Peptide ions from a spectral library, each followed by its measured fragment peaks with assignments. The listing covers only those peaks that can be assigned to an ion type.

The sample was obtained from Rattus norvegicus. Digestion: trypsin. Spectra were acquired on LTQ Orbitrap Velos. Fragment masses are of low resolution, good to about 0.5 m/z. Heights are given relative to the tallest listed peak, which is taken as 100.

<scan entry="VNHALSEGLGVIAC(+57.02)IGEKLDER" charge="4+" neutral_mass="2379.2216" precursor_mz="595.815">
<mz>304.2 419.2 461.4 468.6 487.3 539.3 544.1 560.6 622.3 642.2 652.5 693.1 702.2 730.6 789.4 808.3 809.4 921.6 922.6 923.9</mz>
<rel_int>14 5 25 27 11 50 21 30 3 11 90 11 32 100 3 7 3 9 6 11</rel_int>
<ann>"y2" "y3" "b9^2" "y12^3" "y13^3" "b11^2" "y15^3" "y9^2" "b6" "y5-H2O" "y11^2" "y12-H2O^2 or b20^3" "y12^2" "y13^2" "y6" "b8" "b8 M+1" "b9" "b9 M+1" "y17^2"</ann>
</scan>
Assignment confidence: 99%

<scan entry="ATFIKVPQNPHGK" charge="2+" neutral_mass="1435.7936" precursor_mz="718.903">
<mz>302.1 320.2 405.2 433.4 434.2 535.4 552.4 559.4 561.4 642.5 660.5 661.4 710.1 759.5 777.5 778.4 876.6 877.5 982.7 999.6 1004.7 1005.5</mz>
<rel_int>19 9 14 17 6 6 7 14 11 17 68 24 61 7 100 34 38 13 6 9 19 13</rel_int>
<ann>"b3-H2O" "b3" "a4" "b4" "b4 M+1" "y5-NH3" "y5" "y10^2" "b5" "b6-H2O" "b6" "b6 M+1" "p-H2O^2" "y7-H2O" "y7" "y7 M+1" "y8" "y8 M+1" "b9-NH3" "b9" "y9" "y9 M+1"</ann>
</scan>
Assignment confidence: 99%

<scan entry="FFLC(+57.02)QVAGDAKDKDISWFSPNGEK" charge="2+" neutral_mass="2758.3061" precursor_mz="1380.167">
<mz>544.3 631.3 778.4 866.3 964.4 1038.4 1051.4 1164.5 1165.6 1262.6 1352.7 1390.7 1595.8 1596.6 1703.8 1704.7 1708.7 1709.8 1721.8 1722.8 1795.7 1893.9 1947.9 1964.8 1965.9</mz>
<rel_int>16 67 72 10 100 15 50 32 14 16 39 25 71 12 33 10 61 23 95 51 19 20 30 41 55</rel_int>
<ann>"y5" "y6" "y7" "b7" "y8" "b9" "y9" "y10" "y10 M+1" "y11-NH3" "b12" "y12-NH3" "b14" "b14 M+1" "y15-H2O" "y15-H2O M+1" "b15" "b15 M+1" "y15" "y15 M+1" "b16" "y17" "y18-NH3" "y18" "y18 M+1"</ann>
</scan>
Assignment confidence: 99%

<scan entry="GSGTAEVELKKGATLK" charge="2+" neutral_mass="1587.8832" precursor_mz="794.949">
<mz>361.3 432.3 485.3 486.5 489.3 490.3 503.3 584.3 617.4 665.5 713.2 722.1 731.1 745.6 786.0 840.6 858.6 987.7 1069.7 1086.9 1100.7 1215.9 1228.5 1286.8 1329.7</mz>
<rel_int>10 21 20 7 22 7 17 26 15 31 12 41 67 32 100 12 18 20 10 12 18 17 27 8 9</rel_int>
<ann>"y3" "y4" "b6-H2O" "b6-H2O M+1" "y5" "y5 M+1" "b6" "b7-H2O" "y6" "b14^2" "b8-H2O" "b15^2" "b8" "y7" "p-H2O^2" "y8-H2O" "y8" "y9" "y10-NH3" "y10" "b11" "y11" "b13" "y12" "b14"</ann>
</scan>
Assignment confidence: 99%

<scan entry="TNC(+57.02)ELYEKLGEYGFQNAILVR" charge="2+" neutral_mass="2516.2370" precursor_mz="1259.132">
<mz>505.1 571.4 781.4 782.5 804.5 893.4 960.6 1017.7 1018.7 1038.5 1133.7 1134.6 1151.7 1180.7 1208.5 1292.6 1319.6 1337.7 1349.7 1366.8 1367.9 1479.8 1480.8 1500.8 1608.0 1608.9 1737.1 1738.0 1900.1</mz>
<rel_int>3 4 7 3 6 5 2 21 5 9 7 12 27 23 9 5 2 11 2 100 41 34 21 2 3 4 15 5 15</rel_int>
<ann>"b4" "y5" "b6" "b6 M+1" "y14^2" "b7-NH3" "y8" "y9" "y9 M+1" "b8" "b9-H2O" "b9-NH3" "b9 or y19^2" "y10" "b10 or y20^2" "y11-NH3" "b11-H2O" "b11" "y12-NH3" "y12" "y12 M+1" "y13" "y13 M+1" "b12" "y14" "y14 M+1" "y15" "y15 M+1" "y16"</ann>
</scan>
Assignment confidence: 99%